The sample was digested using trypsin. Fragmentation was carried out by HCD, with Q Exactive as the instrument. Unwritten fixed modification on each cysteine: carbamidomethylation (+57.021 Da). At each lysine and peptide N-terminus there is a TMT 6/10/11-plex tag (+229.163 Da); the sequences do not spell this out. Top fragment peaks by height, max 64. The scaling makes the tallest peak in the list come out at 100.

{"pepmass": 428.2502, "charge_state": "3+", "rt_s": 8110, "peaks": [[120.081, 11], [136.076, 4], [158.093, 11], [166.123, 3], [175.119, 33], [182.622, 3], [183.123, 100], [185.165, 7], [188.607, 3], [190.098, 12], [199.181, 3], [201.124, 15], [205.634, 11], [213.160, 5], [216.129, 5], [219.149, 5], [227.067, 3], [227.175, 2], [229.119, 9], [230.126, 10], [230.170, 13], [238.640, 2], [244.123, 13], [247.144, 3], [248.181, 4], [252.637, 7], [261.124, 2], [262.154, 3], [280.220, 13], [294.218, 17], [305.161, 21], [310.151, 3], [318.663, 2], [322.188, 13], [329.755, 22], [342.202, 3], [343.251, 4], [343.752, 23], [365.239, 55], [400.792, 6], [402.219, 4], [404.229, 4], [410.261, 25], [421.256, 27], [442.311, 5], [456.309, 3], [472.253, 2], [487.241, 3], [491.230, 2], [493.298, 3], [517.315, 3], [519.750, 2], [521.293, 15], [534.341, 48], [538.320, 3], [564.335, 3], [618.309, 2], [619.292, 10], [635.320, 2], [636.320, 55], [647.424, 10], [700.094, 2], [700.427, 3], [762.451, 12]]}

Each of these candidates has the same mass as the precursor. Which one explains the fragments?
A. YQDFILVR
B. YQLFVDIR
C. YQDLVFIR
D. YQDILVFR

Option D: YQDILVFR. Per candidate, the matched b and y ions number 5 for A, 3 for B, 6 for C and 8 for D.

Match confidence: 99%
Peaks accounted for:
- 175.12: y1+
- 322.19: y2+
- 421.26: y3+
- 534.34: y4+
- 647.42: y5+
- 762.45: y6+
- 521.29: b2+
- 636.32: b3+
- 158.09: y1-NH3+
- 305.16: y2-NH3+
- 404.23: y3-NH3+
- 517.32: y4-NH3+
- 618.31: b3-H2O+
- 619.29: b3-NH3+
- 365.24: a1+
- 493.30: a2+
- 185.17: int. LV-CO
- 199.18: int. IL-CO
- 201.12: int. DI-CO
- 213.16: int. LV
- 219.15: int. VF-CO
- 227.18: int. IL
- 229.12: int. DI
- 247.14: int. VF
- 342.20: int. DIL
- 120.08: F immonium
- 136.08: Y immonium
- 230.17: whole tag